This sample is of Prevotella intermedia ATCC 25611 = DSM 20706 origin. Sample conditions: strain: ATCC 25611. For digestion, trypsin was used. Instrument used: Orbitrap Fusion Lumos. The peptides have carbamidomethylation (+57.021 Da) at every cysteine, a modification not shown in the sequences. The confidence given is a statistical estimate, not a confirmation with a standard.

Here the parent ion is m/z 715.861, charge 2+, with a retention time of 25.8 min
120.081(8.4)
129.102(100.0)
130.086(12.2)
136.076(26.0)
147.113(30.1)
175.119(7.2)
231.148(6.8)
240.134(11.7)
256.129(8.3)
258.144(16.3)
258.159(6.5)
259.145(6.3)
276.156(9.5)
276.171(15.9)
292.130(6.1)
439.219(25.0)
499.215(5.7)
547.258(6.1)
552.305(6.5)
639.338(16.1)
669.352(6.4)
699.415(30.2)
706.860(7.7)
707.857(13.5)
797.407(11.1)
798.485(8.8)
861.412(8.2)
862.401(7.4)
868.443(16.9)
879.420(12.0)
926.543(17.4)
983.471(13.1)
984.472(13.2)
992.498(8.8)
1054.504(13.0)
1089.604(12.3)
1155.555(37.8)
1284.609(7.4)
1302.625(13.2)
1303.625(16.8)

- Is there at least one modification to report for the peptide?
  No, nothing to report.

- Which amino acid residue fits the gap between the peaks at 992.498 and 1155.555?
  Measured gap 163.057 versus residue mass 163.063: a match to tyrosine (Y).

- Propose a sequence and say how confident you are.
  KFTADASASIYEK
Posterior probability: 99%
Next best: none

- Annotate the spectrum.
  {"147.113": "y1", "276.156": "y2", "439.219": "y3", "552.305": "y4", "639.338": "y5", "797.407": "y7", "868.443": "y8", "983.471": "y9", "1054.504": "y10", "1302.625": "y12", "276.171": "b2", "879.420": "b9", "992.498": "b10", "1155.555": "b11", "1284.609": "b12", "129.102": "y1-H2O", "130.086": "y1-NH3", "258.144": "y2-H2O", "258.159": "b2-H2O", "259.145": "b2-NH3", "861.412": "b9-H2O", "862.401": "b9-NH3", "706.860": "prec-H2O++", "120.081": "immonium F", "136.076": "immonium Y", "984.472": "y9 13C", "1303.625": "y12 13C"}

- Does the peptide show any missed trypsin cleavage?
  Cleavage was missed after K1, for a total of 1.

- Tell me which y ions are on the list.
  y1, y2, y3, y4, y5, y7, y8, y9, y10 and y12.

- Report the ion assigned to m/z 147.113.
  m/z 147.113, ion y1, the last residue (K), charge 1+.

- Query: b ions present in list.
  b2, b9, b10, b11 and b12.